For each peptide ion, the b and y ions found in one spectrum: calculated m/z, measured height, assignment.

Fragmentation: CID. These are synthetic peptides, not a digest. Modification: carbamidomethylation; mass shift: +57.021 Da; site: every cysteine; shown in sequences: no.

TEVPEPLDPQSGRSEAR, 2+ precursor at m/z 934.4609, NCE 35
987.50 999 = y_9
494.25 263 = y_9^2+
819.42 238 = y_15^2+
881.43 211 = b_8
656.83 115 = y_12^2+
769.88 48 = y_14^2+
1622.77 31 = b_15
556.26 30 = b_5
890.44 10 = y_8
762.39 9 = y_7
462.23 9 = y_4
766.40 8 = b_7
330.17 7 = b_3
1102.52 7 = y_10
1693.80 6 = b_16
427.22 6 = b_4
1312.66 5 = y_12
1406.69 5 = b_13
675.35 3 = y_6
653.31 3 = b_6
1493.72 3 = b_14
1538.76 3 = y_14
618.33 2 = y_5
883.94 2 = y_16^2+
1106.54 2 = b_10
747.37 2 = b_14^2+
721.36 2 = y_13^2+
847.41 2 = b_16^2+
1250.59 1 = b_12
375.20 1 = y_3
1441.70 1 = y_13
1215.61 1 = y_11
978.48 1 = b_9
1193.57 1 = b_11

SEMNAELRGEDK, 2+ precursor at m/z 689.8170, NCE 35
581.78 999 = y_10^2+
646.30 561 = y_11^2+
1117.49 417 = b_10
1232.52 410 = b_11
717.39 387 = y_6
662.24 382 = b_6
917.47 333 = y_8
846.43 329 = y_7
1031.51 304 = y_9
604.30 290 = y_5
262.14 191 = y_2
931.43 180 = b_8
516.26 165 = y_9^2+
533.20 163 = b_5
448.20 134 = y_4
1162.55 132 = y_10
217.08 126 = b_2
459.24 101 = y_8^2+
559.25 94 = b_10^2+
462.17 66 = b_4
348.12 56 = b_3
988.45 43 = b_9
391.18 41 = y_3
494.73 40 = b_9^2+
466.22 34 = b_8^2+
423.72 28 = y_7^2+
359.20 24 = y_6^2+

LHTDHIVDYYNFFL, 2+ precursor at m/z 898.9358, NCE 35
833.39 999 = b_13^2+
759.85 834 = b_12^2+
686.32 150 = b_11^2+
816.44 123 = b_7
1094.53 109 = b_9
703.34 87 = y_5
866.41 84 = y_6
1257.59 84 = b_10
931.46 72 = b_8
842.39 55 = y_13^2+
1371.63 54 = b_11
1518.70 45 = b_12
981.44 37 = y_7
717.37 32 = b_6
629.30 23 = b_10^2+
1080.50 23 = y_8
540.28 19 = y_4
426.24 16 = y_3
1193.59 12 = y_9
604.28 10 = b_5
1546.72 10 = y_12
279.17 9 = y_2
1330.65 8 = y_10
467.22 7 = b_4
1445.67 6 = y_11
723.34 5 = y_11^2+
352.20 4 = b_3
1683.78 1 = y_13
466.24 1 = b_8^2+

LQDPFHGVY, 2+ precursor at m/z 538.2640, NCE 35
834.38 999 = y_7
719.35 449 = y_6
447.73 449 = b_8^2+
894.45 369 = b_8
242.15 326 = b_2
357.18 279 = b_3
182.08 135 = y_1
481.72 90 = y_8^2+
738.36 64 = b_6
475.23 42 = y_4
795.38 23 = b_7
962.44 21 = y_8
398.19 20 = b_7^2+
601.30 20 = b_5
622.30 13 = y_5
281.15 12 = y_2
338.17 10 = y_3
369.68 10 = b_6^2+
417.69 8 = y_7^2+
360.18 5 = y_6^2+
454.23 2 = b_4

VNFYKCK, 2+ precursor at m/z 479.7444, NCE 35
745.37 999 = y_5
430.21 880 = y_6^2+
598.30 446 = y_4
214.12 323 = b_2
373.19 236 = y_5^2+
435.24 190 = y_3
307.14 174 = y_2
361.19 153 = b_3
859.41 119 = y_6
812.38 58 = b_6
524.25 35 = b_4
652.35 16 = b_5
147.11 15 = y_1
299.65 4 = y_4^2+

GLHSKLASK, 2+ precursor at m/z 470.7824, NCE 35
385.73 999 = y_7^2+
636.38 640 = b_6
633.39 421 = y_6
308.17 147 = b_3
770.45 102 = y_7
546.36 93 = y_5
794.45 93 = b_8
418.27 82 = y_4
707.42 80 = b_7
318.70 74 = b_6^2+
442.27 69 = y_8^2+
395.20 56 = b_4
234.14 56 = y_2
147.11 55 = y_1
523.30 40 = b_5
305.18 39 = y_3
397.73 39 = b_8^2+
317.20 26 = y_6^2+
171.11 25 = b_2
354.21 15 = b_7^2+
262.15 11 = b_5^2+
198.11 10 = b_4^2+
883.54 1 = y_8

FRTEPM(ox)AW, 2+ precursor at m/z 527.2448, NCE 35
849.39 999 = b_7
425.20 499 = b_7^2+
205.10 432 = y_1
778.36 374 = b_6
534.27 355 = b_4
520.22 304 = y_4
276.13 228 = y_2
304.18 66 = b_2
750.31 62 = y_6
389.68 52 = b_6^2+
316.16 37 = b_5^2+
631.32 27 = b_5
405.22 27 = b_3
423.17 21 = y_3
649.27 10 = y_5
453.71 8 = y_7^2+
906.41 5 = y_7

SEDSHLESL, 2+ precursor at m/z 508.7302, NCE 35
798.33 999 = b_7
219.13 513 = y_2
800.38 500 = y_7
885.36 378 = b_8
217.08 216 = b_2
443.18 212 = b_8^2+
669.28 133 = b_6
556.20 61 = b_5
685.35 57 = y_6
332.11 41 = b_3
399.67 41 = b_7^2+
461.26 35 = y_4
348.18 24 = y_3
598.32 20 = y_5
465.21 19 = y_8^2+
419.14 12 = b_4
400.69 9 = y_7^2+
929.42 6 = y_8
343.18 4 = y_6^2+
335.15 3 = b_6^2+

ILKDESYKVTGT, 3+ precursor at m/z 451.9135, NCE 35
617.84 999 = b_11^2+
564.28 833 = y_10^2+
620.82 708 = y_11^2+
442.72 364 = y_8^2+
425.22 325 = b_7^2+
589.33 269 = b_10^2+
227.18 224 = b_2
505.30 221 = y_5
334.68 143 = y_6^2+
343.69 135 = b_6^2+
668.36 130 = y_6
599.34 107 = b_5
470.30 103 = b_4
686.37 88 = b_6
538.80 81 = b_9^2+
378.20 73 = y_7^2+
849.44 63 = b_7
177.09 46 = y_2
489.27 34 = b_8^2+
755.39 22 = y_7
300.17 22 = b_5^2+
377.20 18 = y_4
999.46 18 = y_9
355.27 16 = b_3
278.13 13 = y_3
977.53 7 = b_8
884.44 3 = y_8
235.65 3 = b_4^2+
178.14 2 = b_3^2+
1076.60 2 = b_9
253.15 2 = y_5^2+
500.24 2 = y_9^2+

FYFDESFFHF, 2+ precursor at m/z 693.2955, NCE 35
1075.45 999 = y_8
928.38 334 = y_7
311.14 303 = b_2
684.31 250 = y_5
597.28 195 = y_4
610.76 154 = b_9^2+
813.36 144 = y_6
573.23 79 = b_4
450.21 77 = y_3
538.23 76 = y_8^2+
458.21 69 = b_3
619.76 62 = y_9^2+
789.31 61 = b_6
303.15 50 = y_2
1238.52 33 = y_9
936.38 31 = b_7
1083.45 26 = b_8
1220.50 24 = b_9
702.28 21 = b_5
407.18 1 = y_6^2+

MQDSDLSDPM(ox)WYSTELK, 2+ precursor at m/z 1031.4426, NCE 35
1170.55 999 = y_9
1372.61 511 = y_11
892.34 436 = b_8
1285.58 430 = y_10
1485.57 285 = b_12
1485.69 285 = y_12
577.19 238 = b_5
577.32 238 = y_5
740.38 198 = y_6
690.28 134 = b_6
926.46 117 = y_7
1802.69 112 = b_15
1802.78 112 = y_15
1322.50 89 = b_11
777.31 75 = b_7
1600.72 51 = y_13
1136.42 48 = b_10
1687.75 45 = y_14
490.29 35 = y_4
375.13 29 = b_3
965.92 27 = y_16^2+
462.17 27 = b_4
1572.60 25 = b_13
1915.77 23 = b_16
1073.50 18 = y_8
743.35 16 = y_12^2+
1673.65 16 = b_14
901.89 14 = y_15^2+
389.24 13 = y_3
989.39 9 = b_9
585.78 5 = y_9^2+
844.38 4 = y_14^2+
643.29 1 = y_10^2+
800.86 1 = y_13^2+
537.25 1 = y_8^2+

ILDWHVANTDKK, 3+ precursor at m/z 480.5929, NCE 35
607.30 999 = y_10^2+
663.84 347 = y_11^2+
227.18 101 = b_2
549.79 92 = y_9^2+
583.29 83 = b_10^2+
665.34 56 = b_5
275.21 55 = y_2
456.75 21 = y_8^2+
342.20 19 = b_3
676.36 15 = y_6
605.33 10 = y_5
382.71 10 = b_6^2+
418.23 8 = b_7^2+
775.43 8 = y_7
147.11 6 = y_1
475.25 5 = b_8^2+
491.28 4 = y_4
835.45 4 = b_7
1165.56 4 = b_10
333.17 4 = b_5^2+
525.77 4 = b_9^2+
388.22 4 = y_7^2+
647.33 4 = b_11^2+
764.41 3 = b_6
390.23 3 = y_3
338.68 3 = y_6^2+
528.28 2 = b_4
303.17 1 = y_5^2+
246.14 1 = y_4^2+
912.49 1 = y_8
949.49 1 = b_8
1050.54 1 = b_9

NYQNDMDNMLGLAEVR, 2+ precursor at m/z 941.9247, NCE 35
644.37 999 = y_6
474.27 586 = y_4
757.46 406 = y_7
803.37 385 = y_14^2+
403.23 264 = y_3
1117.57 263 = y_10
1409.58 233 = b_12
1239.48 219 = b_10
1477.68 215 = y_13
1002.54 215 = y_9
587.35 172 = y_5
1248.61 153 = y_11
888.50 152 = y_8
1363.63 141 = y_12
1126.39 141 = b_9
884.90 133 = y_15^2+
1480.62 130 = b_13
881.31 115 = b_7
274.19 84 = y_2
1609.66 75 = b_14
635.24 73 = b_5
406.17 72 = b_3
1708.73 68 = b_15
766.28 49 = b_6
1296.50 46 = b_11
995.35 45 = b_8
1605.74 44 = y_14
520.22 37 = b_4
682.32 16 = y_12^2+
739.34 15 = y_13^2+
278.11 8 = b_2

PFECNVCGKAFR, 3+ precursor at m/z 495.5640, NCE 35
620.78 999 = y_10^2+
694.32 789 = y_11^2+
556.26 263 = y_9^2+
578.34 102 = y_5
738.37 93 = y_6
393.22 80 = y_3
245.13 78 = b_2
476.25 70 = y_8^2+
374.17 61 = b_3
369.69 60 = y_6^2+
648.24 42 = b_5
747.31 33 = b_6
419.22 28 = y_7^2+
521.32 19 = y_4
322.19 18 = y_2
534.20 16 = b_4
289.67 13 = y_5^2+
175.12 11 = y_1
837.44 9 = y_7
951.48 9 = y_8
907.34 8 = b_7
261.16 5 = y_4^2+
582.25 4 = b_10^2+
197.12 4 = y_3^2+
655.79 4 = b_11^2+
1111.51 3 = y_9
964.37 1 = b_8